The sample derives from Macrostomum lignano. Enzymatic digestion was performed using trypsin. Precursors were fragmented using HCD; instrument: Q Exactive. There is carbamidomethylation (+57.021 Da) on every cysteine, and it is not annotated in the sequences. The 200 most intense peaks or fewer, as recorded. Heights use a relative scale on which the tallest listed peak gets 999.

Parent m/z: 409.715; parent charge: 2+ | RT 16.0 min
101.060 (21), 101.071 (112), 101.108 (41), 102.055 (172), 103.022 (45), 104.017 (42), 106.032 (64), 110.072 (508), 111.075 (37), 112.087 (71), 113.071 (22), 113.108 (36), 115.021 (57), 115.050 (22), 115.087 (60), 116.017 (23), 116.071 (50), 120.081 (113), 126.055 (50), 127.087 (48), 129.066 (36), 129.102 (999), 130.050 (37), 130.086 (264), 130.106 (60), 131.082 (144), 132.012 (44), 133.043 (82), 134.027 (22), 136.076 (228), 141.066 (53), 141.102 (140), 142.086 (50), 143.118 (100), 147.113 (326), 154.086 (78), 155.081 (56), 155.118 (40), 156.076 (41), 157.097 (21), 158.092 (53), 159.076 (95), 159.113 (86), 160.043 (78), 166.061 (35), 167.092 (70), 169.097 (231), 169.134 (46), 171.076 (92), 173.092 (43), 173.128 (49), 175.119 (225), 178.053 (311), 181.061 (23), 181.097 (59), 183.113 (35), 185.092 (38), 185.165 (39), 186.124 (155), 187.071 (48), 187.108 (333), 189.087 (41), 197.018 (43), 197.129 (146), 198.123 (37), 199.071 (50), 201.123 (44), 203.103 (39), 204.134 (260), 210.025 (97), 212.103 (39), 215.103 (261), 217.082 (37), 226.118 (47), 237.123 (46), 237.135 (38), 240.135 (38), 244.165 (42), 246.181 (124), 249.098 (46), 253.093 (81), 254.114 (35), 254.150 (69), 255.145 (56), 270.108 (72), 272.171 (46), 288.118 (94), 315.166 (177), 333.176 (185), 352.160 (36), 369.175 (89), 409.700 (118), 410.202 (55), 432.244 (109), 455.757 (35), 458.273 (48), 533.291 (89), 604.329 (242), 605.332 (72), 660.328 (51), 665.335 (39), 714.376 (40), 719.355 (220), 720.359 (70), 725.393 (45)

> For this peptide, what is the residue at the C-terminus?
K, lysine.

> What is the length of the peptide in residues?
Residue count: 8.

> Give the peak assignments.
147.113 [y1 +K] | 204.134 [y2 +G] | 333.176 [y3 +E] | 432.244 [y4 +V] | 533.291 [y5 +T] | 604.329 [y6 +A] | 719.355 [y7 +D] | 215.103 [b2 +VD] | 129.102 [y1-H2O] | 130.086 [y1-NH3] | 186.124 [y2-H2O] | 315.166 [y3-H2O] | 369.175 [b4-H2O] | 187.108 [a2] | 270.108 [int DAT-H2O] | 288.118 [int DAT] | 101.108 [K immonium] | 102.055 [E immonium] | 130.106 [y1-H2O M+1] | 605.332 [y6 M+1] | 720.359 [y7 M+1]

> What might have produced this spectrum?
VDATVEGK - 0.99

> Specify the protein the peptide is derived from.
Protein disulfide-isomerase (A0A1I8HRX2), residues 84 to 91; it is shared, with other genes numbering 1.

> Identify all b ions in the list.
b2.

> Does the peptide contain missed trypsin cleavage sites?
No.

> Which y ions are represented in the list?
y1, y2, y3, y4, y5, y6 and y7.